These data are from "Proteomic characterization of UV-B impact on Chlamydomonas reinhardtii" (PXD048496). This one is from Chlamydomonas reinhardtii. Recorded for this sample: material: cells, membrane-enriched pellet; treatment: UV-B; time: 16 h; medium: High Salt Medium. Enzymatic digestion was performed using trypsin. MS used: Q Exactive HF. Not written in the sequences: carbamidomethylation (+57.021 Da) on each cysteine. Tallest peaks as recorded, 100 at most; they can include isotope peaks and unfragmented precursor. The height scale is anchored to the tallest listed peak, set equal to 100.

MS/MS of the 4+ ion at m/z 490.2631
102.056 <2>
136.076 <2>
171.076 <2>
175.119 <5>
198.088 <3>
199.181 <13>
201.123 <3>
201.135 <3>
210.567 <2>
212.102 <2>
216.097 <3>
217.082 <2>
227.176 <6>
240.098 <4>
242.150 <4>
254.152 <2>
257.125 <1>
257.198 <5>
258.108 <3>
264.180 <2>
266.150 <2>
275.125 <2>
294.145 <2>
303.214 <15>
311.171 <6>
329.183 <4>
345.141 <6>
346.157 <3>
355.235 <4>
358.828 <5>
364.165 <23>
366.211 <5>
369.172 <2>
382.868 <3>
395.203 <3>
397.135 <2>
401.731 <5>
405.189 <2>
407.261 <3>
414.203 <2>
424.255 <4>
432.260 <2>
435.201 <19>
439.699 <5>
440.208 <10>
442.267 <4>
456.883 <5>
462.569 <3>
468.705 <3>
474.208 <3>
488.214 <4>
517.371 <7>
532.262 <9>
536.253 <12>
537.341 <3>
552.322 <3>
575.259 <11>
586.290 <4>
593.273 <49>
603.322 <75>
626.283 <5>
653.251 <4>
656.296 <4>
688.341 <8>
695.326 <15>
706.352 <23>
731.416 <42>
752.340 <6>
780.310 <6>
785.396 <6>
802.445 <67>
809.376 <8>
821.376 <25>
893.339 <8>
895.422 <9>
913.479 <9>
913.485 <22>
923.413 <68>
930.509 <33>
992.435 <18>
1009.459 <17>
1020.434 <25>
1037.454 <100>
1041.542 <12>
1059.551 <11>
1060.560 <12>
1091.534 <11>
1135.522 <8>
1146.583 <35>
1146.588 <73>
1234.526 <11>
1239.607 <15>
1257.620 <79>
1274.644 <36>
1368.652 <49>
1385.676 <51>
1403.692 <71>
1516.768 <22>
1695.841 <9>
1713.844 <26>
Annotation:
mz,ion
175.119,y1 +R
303.214,y2 +K
432.260,y3 +E
603.322,y5 +GN
731.416,y6 +K
366.211,y6 2+
401.731,y7 2+ +A
930.509,y8 +Q
1059.551,y9 +E
1146.588,y10 +S
382.868,y10 3+
1274.644,y11 +Q
1403.692,y12 +E
1516.768,y13 +I
227.176,b2 +IL
355.235,b3 +Q
442.267,b4 +S
586.290,y5-NH3
913.485,y8-NH3
1041.542,y9-H2O
1257.620,y11-NH3
1385.676,y12-H2O
1713.844,y15-H2O
424.255,b4-H2O
537.341,b5-H2O
199.181,a2
198.088,internal QS-H2O
201.123,internal SI
216.097,internal QS
217.082,internal SE
240.098,internal EQ-H2O
242.150,internal LQ
258.108,internal EQ
311.171,internal LQS-H2O
329.183,internal LQS
345.141,internal EQS
102.056,immonium E
1060.560,y9 iso1
Matches:
1. ILQSIEQSEQAKGNEKR (0.99)
Mods: none | Elemental formula: C81H140N26O30 | Theoretical neutral mass: 1957.0229 Da | Source protein: 14-3-3-like protein (erb14, Q7X7A7) | Position in protein: 67-83 | Organism: Chlamydomonas reinhardtii | Residues whose order the peaks leave open: G13-N14
Apparently also in the isolation window: TGVHHYGGNNVDLGTACGK (4+), giving y3 364.165, b4 395.203, y4 435.201, b5 532.262, y5 536.253, y6 593.273, b6 695.326, y7 706.352, b9 923.413, b10 1037.454